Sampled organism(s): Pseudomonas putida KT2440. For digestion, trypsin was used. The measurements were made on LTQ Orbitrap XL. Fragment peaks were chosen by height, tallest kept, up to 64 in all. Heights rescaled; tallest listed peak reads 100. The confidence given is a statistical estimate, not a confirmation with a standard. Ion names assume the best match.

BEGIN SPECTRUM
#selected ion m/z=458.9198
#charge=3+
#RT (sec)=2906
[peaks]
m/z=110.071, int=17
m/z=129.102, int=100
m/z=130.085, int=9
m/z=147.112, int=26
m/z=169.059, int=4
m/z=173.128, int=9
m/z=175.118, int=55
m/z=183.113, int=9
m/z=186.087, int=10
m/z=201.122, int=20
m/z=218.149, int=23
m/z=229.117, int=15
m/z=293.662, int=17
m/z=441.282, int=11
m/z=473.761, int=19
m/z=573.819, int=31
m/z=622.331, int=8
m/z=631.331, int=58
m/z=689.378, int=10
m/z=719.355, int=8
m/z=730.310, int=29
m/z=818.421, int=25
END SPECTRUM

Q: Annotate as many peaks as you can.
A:
m/z 129.102: y_1-18
m/z 130.085: y_1-17
m/z 147.112: y_1
m/z 201.122: a_2
m/z 218.149: y_2
m/z 229.117: b_2
m/z 293.662: y_5-18^2+
m/z 473.761: y_8^2+
m/z 573.819: y_10^2+
m/z 622.331: y_11-18^2+
m/z 631.331: y_11^2+
m/z 719.355: y_6
m/z 818.421: y_7

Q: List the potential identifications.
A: LDSIKVDEKEAK
Confidence: secure

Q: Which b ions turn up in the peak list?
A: b2.

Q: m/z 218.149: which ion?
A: m/z 218.149 is due to y_2, that is, the last 2 residues (AK), charge 1+.

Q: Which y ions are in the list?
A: y1, y2, y6, y7, y8, y10 and y11.